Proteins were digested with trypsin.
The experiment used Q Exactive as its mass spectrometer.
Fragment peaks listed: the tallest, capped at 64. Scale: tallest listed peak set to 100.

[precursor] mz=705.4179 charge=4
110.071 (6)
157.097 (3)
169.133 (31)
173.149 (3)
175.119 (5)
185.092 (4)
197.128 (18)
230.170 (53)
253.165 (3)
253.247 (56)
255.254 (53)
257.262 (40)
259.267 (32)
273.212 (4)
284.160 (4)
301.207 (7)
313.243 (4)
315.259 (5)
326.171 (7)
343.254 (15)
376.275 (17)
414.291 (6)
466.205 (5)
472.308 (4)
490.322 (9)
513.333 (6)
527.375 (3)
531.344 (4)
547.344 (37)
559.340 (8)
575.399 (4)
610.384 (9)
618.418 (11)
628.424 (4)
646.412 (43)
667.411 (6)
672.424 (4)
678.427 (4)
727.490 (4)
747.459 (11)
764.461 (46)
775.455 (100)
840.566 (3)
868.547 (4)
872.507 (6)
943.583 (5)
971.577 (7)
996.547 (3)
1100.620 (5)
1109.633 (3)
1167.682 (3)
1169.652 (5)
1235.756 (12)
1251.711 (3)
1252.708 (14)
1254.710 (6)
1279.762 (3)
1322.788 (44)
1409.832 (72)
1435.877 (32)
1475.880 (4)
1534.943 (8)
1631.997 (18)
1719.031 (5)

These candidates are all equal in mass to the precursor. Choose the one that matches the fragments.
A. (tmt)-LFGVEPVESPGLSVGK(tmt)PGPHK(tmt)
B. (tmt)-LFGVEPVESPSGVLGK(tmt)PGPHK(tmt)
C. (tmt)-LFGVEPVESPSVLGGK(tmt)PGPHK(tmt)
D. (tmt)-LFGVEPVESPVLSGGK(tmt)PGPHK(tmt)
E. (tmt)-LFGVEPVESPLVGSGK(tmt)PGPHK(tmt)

Chosen: D ((tmt)-LFGVEPVESPVLSGGK(tmt)PGPHK(tmt)).

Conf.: very strong, 99%
Ion assignments: 110.071 = imm(H), 157.097 = GV internal, 169.133 = PV-CO internal, 185.092 = SP internal, 197.128 = PV internal, 230.170 = whole tag, 284.160 = SPV internal, 315.259 = a1, 326.171 = VEP internal, 343.254 = b1, 376.275 = y1, 472.308 = b2-H2O, 490.322 = b2, 513.333 = y2, 547.344 = b3, 559.340 = SGGK(tmt) internal, 610.384 = y3, 618.418 = a4, 646.412 = b4, 667.411 = y4, 747.459 = a5, 764.461 = y5, 775.455 = b5, 872.507 = b6, 943.583 = a7, 971.577 = b7, 1100.620 = b8, 1235.756 = y8, 1322.788 = y9, 1409.832 = p^2+, 1435.877 = y10, 1534.943 = y11, 1631.997 = y12, 1719.031 = y13